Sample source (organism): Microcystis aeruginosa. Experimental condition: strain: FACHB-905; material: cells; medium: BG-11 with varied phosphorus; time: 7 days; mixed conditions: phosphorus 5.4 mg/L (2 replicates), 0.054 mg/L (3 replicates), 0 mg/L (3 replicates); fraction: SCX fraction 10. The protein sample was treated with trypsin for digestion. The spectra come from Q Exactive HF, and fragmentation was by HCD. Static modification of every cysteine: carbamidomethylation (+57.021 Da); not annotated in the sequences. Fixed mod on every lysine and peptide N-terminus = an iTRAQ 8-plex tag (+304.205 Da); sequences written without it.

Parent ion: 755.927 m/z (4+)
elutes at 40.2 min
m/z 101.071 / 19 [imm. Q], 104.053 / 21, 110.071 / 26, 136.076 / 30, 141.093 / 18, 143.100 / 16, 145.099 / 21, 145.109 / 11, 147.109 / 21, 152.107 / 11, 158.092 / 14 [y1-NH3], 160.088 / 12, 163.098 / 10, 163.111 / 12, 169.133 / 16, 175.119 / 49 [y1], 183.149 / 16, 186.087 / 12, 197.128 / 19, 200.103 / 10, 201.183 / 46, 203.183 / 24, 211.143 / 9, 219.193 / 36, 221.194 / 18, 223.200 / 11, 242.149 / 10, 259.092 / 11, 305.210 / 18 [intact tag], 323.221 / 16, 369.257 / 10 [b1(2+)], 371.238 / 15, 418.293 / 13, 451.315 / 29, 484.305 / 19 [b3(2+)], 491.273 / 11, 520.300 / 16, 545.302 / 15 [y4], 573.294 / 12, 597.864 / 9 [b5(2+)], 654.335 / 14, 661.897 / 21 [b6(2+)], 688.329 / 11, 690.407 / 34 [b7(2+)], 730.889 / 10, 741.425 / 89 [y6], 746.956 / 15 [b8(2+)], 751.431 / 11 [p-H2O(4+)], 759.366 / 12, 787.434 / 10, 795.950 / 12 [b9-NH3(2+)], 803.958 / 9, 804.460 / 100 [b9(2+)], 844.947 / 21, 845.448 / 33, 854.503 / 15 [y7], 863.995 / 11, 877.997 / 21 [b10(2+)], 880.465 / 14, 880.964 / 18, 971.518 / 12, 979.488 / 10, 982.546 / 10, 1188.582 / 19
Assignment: KTEINQGLDFVNAQLPVLQER - confident
PTMs: only the fixed ones
Monoisotopic mass: 3019.6916 Da
Share of listed intensity explained: 38%
Backbone bonds with an ion: 12 of 20